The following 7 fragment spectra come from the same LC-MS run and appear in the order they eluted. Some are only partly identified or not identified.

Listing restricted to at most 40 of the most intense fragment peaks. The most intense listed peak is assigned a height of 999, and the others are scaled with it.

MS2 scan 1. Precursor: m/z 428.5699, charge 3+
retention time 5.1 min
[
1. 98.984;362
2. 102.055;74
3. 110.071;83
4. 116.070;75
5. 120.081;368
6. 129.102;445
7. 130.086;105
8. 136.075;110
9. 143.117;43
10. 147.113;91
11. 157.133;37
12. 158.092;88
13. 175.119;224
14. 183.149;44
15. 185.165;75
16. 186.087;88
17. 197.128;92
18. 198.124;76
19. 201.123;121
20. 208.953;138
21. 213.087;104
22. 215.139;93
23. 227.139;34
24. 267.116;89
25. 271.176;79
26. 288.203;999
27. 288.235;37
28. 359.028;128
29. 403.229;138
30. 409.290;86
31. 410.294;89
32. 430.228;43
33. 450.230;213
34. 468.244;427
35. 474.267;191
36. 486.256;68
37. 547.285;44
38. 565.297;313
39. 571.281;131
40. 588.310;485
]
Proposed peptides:
#1 EIKDPLNADLR [firm, 99%]
Molecular formula: C55H94N16O19
Precursor error: -0.2 ppm
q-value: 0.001
Source protein: Bifunctional protein HldE (hldE, O25529)
Location: 114-124
Marked peaks:
175.12 y1
288.20 y2
403.23 y3
474.27 y4
588.31 y5
486.26 b4
158.09 y1-NH3
271.18 y2-NH3
571.28 y5-NH3
468.24 b4-H2O
565.30 b5-H2O
102.06 a1
215.14 a2
186.09 int(NA)
213.09 int(DP)

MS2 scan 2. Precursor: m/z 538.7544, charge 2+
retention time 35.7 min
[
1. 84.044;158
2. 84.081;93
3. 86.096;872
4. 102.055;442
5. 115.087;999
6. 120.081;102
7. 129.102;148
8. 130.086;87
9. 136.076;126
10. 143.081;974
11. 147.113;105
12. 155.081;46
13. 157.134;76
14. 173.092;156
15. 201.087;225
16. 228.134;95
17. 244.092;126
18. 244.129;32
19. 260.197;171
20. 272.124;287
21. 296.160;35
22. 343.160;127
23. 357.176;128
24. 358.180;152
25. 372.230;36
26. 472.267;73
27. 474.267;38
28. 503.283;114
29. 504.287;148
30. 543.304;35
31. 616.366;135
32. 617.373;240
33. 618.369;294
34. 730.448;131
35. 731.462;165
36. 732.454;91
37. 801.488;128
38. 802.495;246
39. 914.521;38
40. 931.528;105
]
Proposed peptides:
#1 TLYQGHDDK [speculative, 25%]
#2 other [fair, 75%]
Marked peaks:
147.11 y1
129.10 y1-H2O
130.09 y1-NH3
244.13 y2-H2O
84.04 imm Q-NH3
84.08 imm K-NH3
86.10 imm L/I
136.08 imm Y

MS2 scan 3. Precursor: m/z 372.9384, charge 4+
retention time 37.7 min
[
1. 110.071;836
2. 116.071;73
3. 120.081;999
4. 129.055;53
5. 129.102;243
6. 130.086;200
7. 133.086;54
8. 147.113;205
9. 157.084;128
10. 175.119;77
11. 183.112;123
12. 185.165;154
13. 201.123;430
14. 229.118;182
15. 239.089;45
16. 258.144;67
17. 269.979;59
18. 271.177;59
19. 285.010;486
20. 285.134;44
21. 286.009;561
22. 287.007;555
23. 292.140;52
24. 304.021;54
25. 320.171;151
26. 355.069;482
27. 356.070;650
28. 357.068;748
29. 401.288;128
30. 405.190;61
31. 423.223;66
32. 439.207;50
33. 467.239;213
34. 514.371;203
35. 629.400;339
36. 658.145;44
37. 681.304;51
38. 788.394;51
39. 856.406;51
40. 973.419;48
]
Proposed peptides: no reliable match

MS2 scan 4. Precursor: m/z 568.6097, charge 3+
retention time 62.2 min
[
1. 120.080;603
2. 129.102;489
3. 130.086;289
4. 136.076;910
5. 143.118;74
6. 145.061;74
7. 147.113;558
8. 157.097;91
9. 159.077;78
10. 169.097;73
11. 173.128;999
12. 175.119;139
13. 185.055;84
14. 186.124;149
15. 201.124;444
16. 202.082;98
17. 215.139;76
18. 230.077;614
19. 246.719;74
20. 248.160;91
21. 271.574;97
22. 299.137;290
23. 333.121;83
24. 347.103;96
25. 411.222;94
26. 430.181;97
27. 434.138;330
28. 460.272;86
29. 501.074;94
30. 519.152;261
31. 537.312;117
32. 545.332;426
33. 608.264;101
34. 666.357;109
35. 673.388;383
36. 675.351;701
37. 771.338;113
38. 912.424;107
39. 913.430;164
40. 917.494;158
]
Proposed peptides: no reliable match

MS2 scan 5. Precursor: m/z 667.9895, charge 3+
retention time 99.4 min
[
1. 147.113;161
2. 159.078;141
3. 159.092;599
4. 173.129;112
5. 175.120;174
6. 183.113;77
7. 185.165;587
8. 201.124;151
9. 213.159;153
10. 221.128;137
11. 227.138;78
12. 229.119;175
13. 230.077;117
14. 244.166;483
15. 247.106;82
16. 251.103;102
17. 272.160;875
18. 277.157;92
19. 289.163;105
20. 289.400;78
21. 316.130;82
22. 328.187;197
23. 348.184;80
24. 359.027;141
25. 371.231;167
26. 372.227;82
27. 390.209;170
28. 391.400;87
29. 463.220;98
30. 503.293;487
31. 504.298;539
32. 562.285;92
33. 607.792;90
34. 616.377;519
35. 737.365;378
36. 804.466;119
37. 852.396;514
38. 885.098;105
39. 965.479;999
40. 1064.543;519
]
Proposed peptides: none found
Several fragments fit a peptide of similar m/z: SAIVIDAGMSFPK, 2+, precursor 668.35. Ions: y1 147.11, b2 159.08, y2 244.17, b3 272.16, b4 371.23, y7 737.37, y8 852.40, y9 965.48, y10 1064.54

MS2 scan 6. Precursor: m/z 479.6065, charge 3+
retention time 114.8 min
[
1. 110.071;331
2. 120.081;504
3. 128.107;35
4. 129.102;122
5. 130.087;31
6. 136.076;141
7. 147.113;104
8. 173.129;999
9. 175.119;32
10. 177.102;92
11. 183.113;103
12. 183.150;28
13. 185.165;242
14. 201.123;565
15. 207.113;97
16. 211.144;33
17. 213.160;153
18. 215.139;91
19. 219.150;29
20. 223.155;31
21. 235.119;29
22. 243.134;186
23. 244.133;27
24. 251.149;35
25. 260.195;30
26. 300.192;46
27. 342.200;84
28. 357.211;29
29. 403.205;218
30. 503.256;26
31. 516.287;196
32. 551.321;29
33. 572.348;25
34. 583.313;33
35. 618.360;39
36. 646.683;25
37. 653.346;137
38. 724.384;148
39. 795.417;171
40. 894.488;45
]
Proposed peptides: none found
Several fragments fit a peptide of similar m/z: SLVLEVAAHLGGNR, 3+, precursor 479.27. Ions: y1 175.12, b2 201.12, b3 300.19, y4 403.21, y5 516.29, y6 653.35, y7 724.38, y8 795.42, y9 894.49

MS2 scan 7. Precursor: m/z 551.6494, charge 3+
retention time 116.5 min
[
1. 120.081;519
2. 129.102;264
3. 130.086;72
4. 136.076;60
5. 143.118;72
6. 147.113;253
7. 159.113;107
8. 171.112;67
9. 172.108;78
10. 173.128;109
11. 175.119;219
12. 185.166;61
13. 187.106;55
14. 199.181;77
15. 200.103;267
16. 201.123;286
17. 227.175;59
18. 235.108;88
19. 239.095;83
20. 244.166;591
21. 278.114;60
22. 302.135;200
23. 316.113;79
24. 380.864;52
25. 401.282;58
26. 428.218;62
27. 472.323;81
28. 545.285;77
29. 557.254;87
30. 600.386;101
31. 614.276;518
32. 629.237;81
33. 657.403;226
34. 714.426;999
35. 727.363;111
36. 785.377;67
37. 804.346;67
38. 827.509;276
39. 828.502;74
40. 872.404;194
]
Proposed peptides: no peptide assigned

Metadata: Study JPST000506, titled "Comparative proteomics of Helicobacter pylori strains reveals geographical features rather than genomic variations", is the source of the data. Sample details: organism: Helicobacter pylori. Proteins were subjected to digestion with trypsin.